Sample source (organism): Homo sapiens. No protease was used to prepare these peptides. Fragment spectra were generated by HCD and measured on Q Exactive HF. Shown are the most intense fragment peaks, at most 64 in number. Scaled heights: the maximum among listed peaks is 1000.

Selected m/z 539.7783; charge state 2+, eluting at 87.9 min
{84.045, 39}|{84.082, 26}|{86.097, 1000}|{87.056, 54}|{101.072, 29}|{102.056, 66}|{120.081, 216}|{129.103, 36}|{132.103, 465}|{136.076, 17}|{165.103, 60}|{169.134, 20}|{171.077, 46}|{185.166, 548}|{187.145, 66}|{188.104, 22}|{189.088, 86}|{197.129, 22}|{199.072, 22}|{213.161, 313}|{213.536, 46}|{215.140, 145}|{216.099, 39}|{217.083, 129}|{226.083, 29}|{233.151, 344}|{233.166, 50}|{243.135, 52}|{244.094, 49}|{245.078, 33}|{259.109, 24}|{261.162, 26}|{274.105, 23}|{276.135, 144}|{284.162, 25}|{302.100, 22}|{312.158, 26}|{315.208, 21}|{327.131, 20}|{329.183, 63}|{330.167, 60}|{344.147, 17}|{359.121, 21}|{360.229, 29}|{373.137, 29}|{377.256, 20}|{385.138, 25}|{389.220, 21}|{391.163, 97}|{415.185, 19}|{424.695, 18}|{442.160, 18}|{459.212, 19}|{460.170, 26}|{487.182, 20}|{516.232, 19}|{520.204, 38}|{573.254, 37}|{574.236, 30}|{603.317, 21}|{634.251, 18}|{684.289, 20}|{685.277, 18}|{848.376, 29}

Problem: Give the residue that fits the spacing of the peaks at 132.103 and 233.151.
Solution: Taking the difference yields 101.048, in agreement with threonine (T), residue mass 101.048.

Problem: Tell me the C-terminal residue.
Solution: It is leucine or isoleucine (L/I).

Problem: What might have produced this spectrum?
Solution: {"VLFQDENTL": 0.98}

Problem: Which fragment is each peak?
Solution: 132.103: y_1, 233.151: y_2, 213.161: b_2, 360.229: b_3, 603.317: b_5, 215.140: y_2-H2O, 329.183: y_3-H2O, 330.167: y_3-NH3, 459.212: y_4-NH3, 573.254: y_5-H2O, 574.236: y_5-NH3, 848.376: y_7-H2O, 185.166: a_2, 188.104: internal-NT-CO, 216.099: internal-NT, 217.083: internal-DE-CO, 233.166: internal-LF-CO, 244.094: internal-QD, 245.078: internal-DE, 261.162: internal-LF, 276.135: internal-FQ, 359.121: internal-DEN, 373.137: internal-QDE, 389.220: internal-LFQ, 391.163: internal-FQD, 460.170: internal-DENT, 487.182: internal-QDEN, 520.204: internal-FQDE, 84.045: imm E-H2O, 86.097: imm L/I, 87.056: imm N, 101.072: imm Q, 102.056: imm E, 120.081: imm F

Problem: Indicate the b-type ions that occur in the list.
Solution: b2, b3 and b5.

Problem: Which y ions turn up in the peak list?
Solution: y1 and y2.

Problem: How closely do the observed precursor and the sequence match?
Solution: With a calculated m/z of 539.7744, the error comes to +7.2 ppm.

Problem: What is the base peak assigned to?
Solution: The signal at m/z 86.097 is annotated imm L/I: the immonium ion of leucine or isoleucine.